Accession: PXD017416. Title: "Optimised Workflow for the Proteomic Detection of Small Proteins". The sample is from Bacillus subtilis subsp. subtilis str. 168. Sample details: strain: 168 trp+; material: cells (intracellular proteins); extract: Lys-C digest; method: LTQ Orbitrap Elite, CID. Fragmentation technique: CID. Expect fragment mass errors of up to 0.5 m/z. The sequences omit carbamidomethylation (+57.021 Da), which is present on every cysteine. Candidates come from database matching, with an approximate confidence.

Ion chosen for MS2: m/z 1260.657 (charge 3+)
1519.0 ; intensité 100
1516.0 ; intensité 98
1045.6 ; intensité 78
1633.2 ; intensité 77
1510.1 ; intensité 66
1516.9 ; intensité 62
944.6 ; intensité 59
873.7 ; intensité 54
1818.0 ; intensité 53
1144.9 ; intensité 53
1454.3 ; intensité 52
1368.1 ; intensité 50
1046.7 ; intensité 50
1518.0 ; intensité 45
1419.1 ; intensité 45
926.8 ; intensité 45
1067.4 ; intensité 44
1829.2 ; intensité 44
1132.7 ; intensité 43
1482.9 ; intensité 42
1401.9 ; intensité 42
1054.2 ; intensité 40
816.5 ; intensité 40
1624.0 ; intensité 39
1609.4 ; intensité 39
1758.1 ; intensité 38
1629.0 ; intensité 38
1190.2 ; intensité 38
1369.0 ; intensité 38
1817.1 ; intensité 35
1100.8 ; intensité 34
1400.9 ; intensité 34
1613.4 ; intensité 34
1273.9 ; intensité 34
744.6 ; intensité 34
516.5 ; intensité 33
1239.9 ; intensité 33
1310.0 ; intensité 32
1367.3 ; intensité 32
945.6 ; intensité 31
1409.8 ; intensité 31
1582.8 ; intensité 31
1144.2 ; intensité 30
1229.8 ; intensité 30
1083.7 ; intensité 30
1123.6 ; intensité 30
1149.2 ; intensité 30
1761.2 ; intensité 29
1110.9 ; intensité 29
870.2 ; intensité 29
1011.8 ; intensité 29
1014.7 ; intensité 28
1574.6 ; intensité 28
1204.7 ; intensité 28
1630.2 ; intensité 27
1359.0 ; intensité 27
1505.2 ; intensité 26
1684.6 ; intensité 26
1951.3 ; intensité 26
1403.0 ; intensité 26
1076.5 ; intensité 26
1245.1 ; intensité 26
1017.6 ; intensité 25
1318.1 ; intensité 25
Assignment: LN[Deamidated]GGAM[Oxidation]RVPTPNVSLVDLVAELNQEVTAEEVNAALK at M+1
Assignment confidence: 0.60
Also possible: LNGGAM[Oxidation]R[Deamidated]VPTPN[Deamidated]VSLVDLVAELNQEVTAEEVNAALK 0.10; LN[Deamidated]GGAM[Oxidation]RVPTPN[Deamidated]VSLVDLVAELNQEVTAEEVNAALK 0.05; none of these 0.25
Neutral mass: 3778.949 Da (M+1 peak)
What each peak is (first sequence):
m/z 516.5: y5
m/z 744.6: y7
m/z 816.5: b8
m/z 870.2: b17(2+)
m/z 873.7: y8
m/z 926.8: b18(2+)
m/z 944.6: y9
m/z 945.6: y9 13C
m/z 1011.8: b20(2+)
m/z 1014.7: b10
m/z 1045.6: y10
m/z 1046.7: y10 13C
m/z 1076.5: b21(2+)
m/z 1083.7: a11
m/z 1123.6: b22-18(2+)
m/z 1132.7: b22(2+)
m/z 1144.9: y11
m/z 1245.1: b24-18(2+)
m/z 1273.9: y12
m/z 1318.1: b25(2+)
m/z 1359.0: b26-18(2+)
m/z 1368.1: b26(2+)
m/z 1401.9: y13
m/z 1403.0: y13 13C
m/z 1516.0: y14
m/z 1516.9: y14 13C
m/z 1582.8: b30(2+)
m/z 1624.0: b16
m/z 1629.0: y15
m/z 1758.1: y16
m/z 1817.1: b35(2+)
m/z 1829.2: y17
m/z 1951.3: b19